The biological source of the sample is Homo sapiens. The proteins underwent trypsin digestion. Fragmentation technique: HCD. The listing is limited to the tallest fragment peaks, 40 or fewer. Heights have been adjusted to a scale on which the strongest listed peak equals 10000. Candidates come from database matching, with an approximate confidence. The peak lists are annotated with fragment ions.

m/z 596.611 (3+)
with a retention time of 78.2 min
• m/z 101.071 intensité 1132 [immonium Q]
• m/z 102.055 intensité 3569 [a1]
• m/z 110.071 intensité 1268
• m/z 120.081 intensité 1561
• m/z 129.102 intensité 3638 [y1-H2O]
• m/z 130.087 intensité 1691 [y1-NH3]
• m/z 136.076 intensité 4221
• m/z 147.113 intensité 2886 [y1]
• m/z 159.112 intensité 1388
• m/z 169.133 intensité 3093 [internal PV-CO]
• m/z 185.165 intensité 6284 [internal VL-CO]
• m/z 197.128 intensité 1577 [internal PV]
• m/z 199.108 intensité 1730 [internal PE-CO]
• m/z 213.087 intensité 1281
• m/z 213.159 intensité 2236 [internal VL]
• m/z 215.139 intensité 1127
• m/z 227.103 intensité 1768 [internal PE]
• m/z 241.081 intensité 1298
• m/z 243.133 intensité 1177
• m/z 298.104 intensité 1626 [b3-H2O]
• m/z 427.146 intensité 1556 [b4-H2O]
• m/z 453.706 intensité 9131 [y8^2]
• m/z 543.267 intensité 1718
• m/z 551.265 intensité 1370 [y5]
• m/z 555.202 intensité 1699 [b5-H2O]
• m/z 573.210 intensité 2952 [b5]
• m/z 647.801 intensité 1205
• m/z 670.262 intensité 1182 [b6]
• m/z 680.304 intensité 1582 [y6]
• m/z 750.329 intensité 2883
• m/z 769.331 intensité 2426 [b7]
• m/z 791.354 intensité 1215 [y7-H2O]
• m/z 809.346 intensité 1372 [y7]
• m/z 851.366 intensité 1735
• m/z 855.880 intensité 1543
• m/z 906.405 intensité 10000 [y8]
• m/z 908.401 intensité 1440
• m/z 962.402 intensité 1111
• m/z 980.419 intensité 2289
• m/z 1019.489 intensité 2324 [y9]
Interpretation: EGEEQPVLPEETESSK - very strong, 99%
Modifications: none | Backbone bonds with an ion: 8 of 15 | Protein's organism: Homo sapiens | Measured neutral mass: 1786.811 Da | Order taken from the database: E1-Q5, T12-S15